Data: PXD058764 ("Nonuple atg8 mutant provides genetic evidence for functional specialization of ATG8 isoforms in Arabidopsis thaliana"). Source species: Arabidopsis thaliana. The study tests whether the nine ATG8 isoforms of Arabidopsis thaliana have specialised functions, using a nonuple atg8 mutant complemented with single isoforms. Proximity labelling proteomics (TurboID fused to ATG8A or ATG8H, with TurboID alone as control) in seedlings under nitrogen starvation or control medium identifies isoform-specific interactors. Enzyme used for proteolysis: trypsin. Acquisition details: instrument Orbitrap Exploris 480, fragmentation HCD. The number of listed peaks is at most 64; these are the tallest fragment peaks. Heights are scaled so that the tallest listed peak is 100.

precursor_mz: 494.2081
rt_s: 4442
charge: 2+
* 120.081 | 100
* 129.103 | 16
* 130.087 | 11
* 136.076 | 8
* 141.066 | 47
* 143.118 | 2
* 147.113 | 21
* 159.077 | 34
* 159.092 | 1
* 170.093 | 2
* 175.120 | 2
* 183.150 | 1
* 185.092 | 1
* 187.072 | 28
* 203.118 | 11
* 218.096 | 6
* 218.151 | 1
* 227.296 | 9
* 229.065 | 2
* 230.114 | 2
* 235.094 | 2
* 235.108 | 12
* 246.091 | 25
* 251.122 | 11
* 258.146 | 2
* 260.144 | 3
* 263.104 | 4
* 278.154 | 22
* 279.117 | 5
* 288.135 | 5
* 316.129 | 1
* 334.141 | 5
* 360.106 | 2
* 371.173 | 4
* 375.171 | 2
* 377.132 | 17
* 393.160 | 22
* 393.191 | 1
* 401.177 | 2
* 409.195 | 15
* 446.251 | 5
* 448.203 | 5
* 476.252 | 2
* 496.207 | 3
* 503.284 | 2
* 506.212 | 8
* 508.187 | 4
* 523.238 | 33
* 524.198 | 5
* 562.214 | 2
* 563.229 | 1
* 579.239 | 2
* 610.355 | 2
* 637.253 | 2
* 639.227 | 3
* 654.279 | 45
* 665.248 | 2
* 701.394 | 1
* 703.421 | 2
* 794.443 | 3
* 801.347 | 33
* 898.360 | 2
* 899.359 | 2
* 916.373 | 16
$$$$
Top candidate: ADFMNMMK
Assignment confidence: very high, 99%
Modifications: none
Matched intensity: 78%
Taxon: Arabidopsis thaliana
Stretches of unproven order: none
Peak labels: 147.113 y1 +K | 278.154 y2 +M | 409.195 y3 +M | 523.238 y4 +N | 654.279 y5 +M | 801.347 y6 +F | 401.177 y6++ | 916.373 y7 +D | 187.072 b2 +AD | 334.141 b3 +F | 129.103 y1-H2O | 130.087 y1-NH3 | 260.144 y2-H2O | 506.212 y4-NH3 | 637.253 y5-NH3 | 898.360 y7-H2O | 316.129 b3-H2O | 159.077 a2 | 218.096 int MN-CO | 235.108 int DF-CO | 246.091 int MN | 251.122 int FM-CO | 263.104 int DF | 279.117 int FM | 377.132 int MNM | 393.160 int FMN | 508.187 int DFMN | 524.198 int FMNM | 120.081 Imm-F